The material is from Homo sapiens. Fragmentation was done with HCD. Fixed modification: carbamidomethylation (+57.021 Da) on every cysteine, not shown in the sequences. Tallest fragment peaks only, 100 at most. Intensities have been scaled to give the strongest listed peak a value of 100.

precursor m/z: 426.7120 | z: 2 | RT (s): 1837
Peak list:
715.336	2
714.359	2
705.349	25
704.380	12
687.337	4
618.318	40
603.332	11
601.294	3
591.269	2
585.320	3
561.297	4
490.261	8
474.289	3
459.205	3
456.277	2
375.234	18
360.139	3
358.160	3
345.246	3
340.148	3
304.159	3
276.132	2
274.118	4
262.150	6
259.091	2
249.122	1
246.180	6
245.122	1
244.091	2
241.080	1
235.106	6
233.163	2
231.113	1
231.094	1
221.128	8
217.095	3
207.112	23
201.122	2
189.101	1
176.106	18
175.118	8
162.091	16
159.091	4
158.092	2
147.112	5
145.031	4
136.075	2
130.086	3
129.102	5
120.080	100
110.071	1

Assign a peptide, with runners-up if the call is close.
FSGADLSR 99%

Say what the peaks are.
175.118 = y1+; 262.150 = y2+; 375.234 = y3+; 490.261 = y4+; 561.297 = y5+; 618.318 = y6+; 705.349 = y7+; 235.106 = b2+; 591.269 = b6+; 158.092 = y1-NH3+; 245.122 = y2-NH3+; 601.294 = y6-NH3+; 687.337 = y7-H2O+; 217.095 = b2-H2O+; 274.118 = b3-H2O+; 207.112 = a2+; 201.122 = LS internal; 244.091 = GAD internal; 120.080 = immonium F

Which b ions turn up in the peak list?
b2 and b6.